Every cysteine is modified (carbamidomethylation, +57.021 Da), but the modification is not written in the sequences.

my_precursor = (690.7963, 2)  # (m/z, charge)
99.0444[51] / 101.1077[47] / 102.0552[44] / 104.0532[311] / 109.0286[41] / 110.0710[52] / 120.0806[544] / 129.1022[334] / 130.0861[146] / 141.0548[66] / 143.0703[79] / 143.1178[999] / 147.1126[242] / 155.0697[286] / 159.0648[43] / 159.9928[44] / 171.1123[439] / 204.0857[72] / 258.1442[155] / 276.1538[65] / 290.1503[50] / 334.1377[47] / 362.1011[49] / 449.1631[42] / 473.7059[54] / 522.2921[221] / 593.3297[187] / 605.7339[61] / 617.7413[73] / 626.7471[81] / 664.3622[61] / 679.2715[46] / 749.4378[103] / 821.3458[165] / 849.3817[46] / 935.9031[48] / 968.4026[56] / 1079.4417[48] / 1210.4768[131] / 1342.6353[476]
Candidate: AVMDDFAAFVEK with a calcium ion in place of two protons (+37.947 Da); the site is not settled
Probability: 90%
Protein match: Albumin (ALB, P02768)
Ion assignments:
99.0444[51] = n/a / 101.1077[47] = imm(K) / 102.0552[44] = imm(E) / 104.0532[311] = imm(M) / 109.0286[41] = n/a / 110.0710[52] = n/a / 120.0806[544] = imm(F) / 129.1022[334] = y1-H2O+ / 130.0861[146] = y1-NH3+ / 141.0548[66] = n/a / 143.0703[79] = n/a / 143.1178[999] = a2+ / 147.1126[242] = y1+ / 155.0697[286] = n/a / 159.0648[43] = n/a / 159.9928[44] = n/a / 171.1123[439] = b2+ / 204.0857[72] = n/a / 258.1442[155] = y2-H2O+ / 276.1538[65] = y2+ / 290.1503[50] = internal FAA / 334.1377[47] = internal DFA / 362.1011[49] = n/a / 449.1631[42] = n/a / 473.7059[54] = n/a / 522.2921[221] = y4+ / 593.3297[187] = y5+ / 605.7339[61] = y10++ / 617.7413[73] = n/a / 626.7471[81] = n/a / 664.3622[61] = y6+ / 679.2715[46] = n/a / 749.4378[103] = n/a / 821.3458[165] = n/a / 849.3817[46] = n/a / 935.9031[48] = n/a / 968.4026[56] = n/a / 1079.4417[48] = y9+ / 1210.4768[131] = y10+ / 1342.6353[476] = n/a

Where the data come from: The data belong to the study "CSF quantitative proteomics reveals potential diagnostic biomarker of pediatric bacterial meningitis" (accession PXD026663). Source organism: Homo sapiens. CSF 50 ul, RapigestSF denaturation, DTT reduction, IAM alkylation, overnight trypsin digestion, desalting; nanoLC (EASY-nLC 1000) Q Exactive Plus, 120 min gradient, DDA HCD. Conditions of this sample: material: cerebrospinal fluid. Digest: trypsin. The software merged each recognised isotope cluster into one peak at charge 1.